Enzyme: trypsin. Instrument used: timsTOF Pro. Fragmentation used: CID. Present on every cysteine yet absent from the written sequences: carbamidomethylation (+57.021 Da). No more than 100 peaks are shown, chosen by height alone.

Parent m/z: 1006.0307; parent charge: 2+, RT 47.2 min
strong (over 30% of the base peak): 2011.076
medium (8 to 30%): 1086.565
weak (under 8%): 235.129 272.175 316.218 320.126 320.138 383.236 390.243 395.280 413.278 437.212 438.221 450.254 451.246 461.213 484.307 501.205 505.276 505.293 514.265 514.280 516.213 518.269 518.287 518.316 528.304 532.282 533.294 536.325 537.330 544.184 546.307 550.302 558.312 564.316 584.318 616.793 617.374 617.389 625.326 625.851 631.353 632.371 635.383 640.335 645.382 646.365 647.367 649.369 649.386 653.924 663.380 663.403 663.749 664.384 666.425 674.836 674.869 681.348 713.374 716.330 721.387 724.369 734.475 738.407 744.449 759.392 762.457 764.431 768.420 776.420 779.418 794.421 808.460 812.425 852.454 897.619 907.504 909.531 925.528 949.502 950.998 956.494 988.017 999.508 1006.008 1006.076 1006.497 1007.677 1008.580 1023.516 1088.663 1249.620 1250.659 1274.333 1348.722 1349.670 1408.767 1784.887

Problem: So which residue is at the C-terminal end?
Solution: R (arginine).

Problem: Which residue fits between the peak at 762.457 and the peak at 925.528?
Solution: The interval measures 163.071 and matches tyrosine (Y), residue mass 163.063.

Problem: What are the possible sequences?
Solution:
1. ILYSSVVYPHNYGFVPR, probability 99%

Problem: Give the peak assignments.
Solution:
m/z 2011.076: precursor
m/z 1086.565: y9
m/z 1784.887: y15
m/z 738.407: y6
m/z 663.380: b6
m/z 762.457: b7
m/z 949.502: y16++
m/z 664.384: b6 iso1
m/z 724.369: y12++
m/z 674.836: y11++
m/z 925.528: b8
m/z 390.243: b3
m/z 546.307: b5-H2O
m/z 744.449: b7-H2O
m/z 1249.620: y10
m/z 616.793: y10-NH3++
m/z 625.326: y10++
m/z 272.175: y2
m/z 437.212: int. YSSV
m/z 518.316: y4
m/z 635.383: a6
m/z 907.504: b8-H2O
m/z 721.387: y6-NH3
m/z 759.392: y13-NH3++
m/z 1348.722: y11
m/z 564.316: b5
m/z 852.454: y7
m/z 558.312: y5-NH3

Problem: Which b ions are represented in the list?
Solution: b3, b5, b6, b7 and b8.

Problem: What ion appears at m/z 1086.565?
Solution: m/z 1086.565 is identified as y9, representing the last 9 residues (PHNYGFVPR), charge 1+.